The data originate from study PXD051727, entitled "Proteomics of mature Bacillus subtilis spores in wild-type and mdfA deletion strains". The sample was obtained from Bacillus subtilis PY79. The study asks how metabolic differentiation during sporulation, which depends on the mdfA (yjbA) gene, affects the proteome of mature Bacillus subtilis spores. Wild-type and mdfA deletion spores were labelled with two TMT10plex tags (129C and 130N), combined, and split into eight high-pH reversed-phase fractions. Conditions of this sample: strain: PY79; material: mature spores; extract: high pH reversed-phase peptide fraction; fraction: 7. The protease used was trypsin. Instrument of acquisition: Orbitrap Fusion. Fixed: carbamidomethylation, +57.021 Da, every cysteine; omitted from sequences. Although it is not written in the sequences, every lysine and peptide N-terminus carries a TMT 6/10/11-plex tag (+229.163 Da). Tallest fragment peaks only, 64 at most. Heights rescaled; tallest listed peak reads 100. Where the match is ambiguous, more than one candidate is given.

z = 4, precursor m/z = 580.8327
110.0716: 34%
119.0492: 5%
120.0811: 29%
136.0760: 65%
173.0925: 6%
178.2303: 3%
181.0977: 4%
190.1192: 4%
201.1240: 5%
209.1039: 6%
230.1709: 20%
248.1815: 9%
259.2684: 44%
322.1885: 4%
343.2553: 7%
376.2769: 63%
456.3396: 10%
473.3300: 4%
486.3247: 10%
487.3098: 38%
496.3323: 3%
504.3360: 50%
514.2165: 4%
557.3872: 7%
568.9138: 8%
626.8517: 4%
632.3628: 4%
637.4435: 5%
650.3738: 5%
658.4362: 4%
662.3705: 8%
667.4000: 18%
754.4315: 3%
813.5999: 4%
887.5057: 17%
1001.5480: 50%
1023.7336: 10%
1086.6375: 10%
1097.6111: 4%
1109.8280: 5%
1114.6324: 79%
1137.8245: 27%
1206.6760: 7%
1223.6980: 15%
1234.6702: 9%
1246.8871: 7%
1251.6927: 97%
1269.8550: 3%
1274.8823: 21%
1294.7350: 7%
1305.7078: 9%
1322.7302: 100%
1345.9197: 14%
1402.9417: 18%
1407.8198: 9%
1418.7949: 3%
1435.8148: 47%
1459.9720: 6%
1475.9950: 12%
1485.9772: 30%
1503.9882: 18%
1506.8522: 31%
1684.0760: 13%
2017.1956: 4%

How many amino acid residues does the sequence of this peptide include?
Peptide length = 16 residues.

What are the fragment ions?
[(376.2769, "y1"), (504.3360, "y2"), (667.4000, "y3"), (1206.6760, "y8"), (343.2553, "b1"), (456.3396, "b2"), (557.3872, "b3"), (658.4362, "b4"), (887.5057, "b6"), (1001.5480, "b7"), (1114.6324, "b8"), (1251.6927, "b9"), (1322.7302, "b10"), (1435.8148, "b11"), (1506.8522, "b12"), (486.3247, "y2-H2O"), (487.3098, "y2-NH3"), (650.3738, "y3-NH3"), (1097.6111, "b8-NH3"), (1234.6702, "b9-NH3"), (1305.7078, "b10-NH3"), (1418.7949, "b11-NH3"), (1086.6375, "a8"), (1223.6980, "a9"), (1294.7350, "a10"), (1407.8198, "a11"), (209.1039, "internal HA"), (322.1885, "internal IHA"), (110.0716, "immonium H"), (120.0811, "immonium F"), (136.0760, "immonium Y"), (230.1709, "cleaved tag")]

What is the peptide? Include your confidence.
LITTNDNIHALAFYQK
Confidence: 0.99

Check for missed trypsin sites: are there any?
There are none.

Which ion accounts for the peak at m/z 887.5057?
The peak at m/z 887.5057 is assigned to b6, which represents the first 6 residues (LITTND), charge 1+.

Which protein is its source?
Uncharacterized protein YxbD (yxbD, P46328), residues 100 to 115.

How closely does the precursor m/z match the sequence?
The calculated m/z is 580.8321, so the error is +1.0 ppm.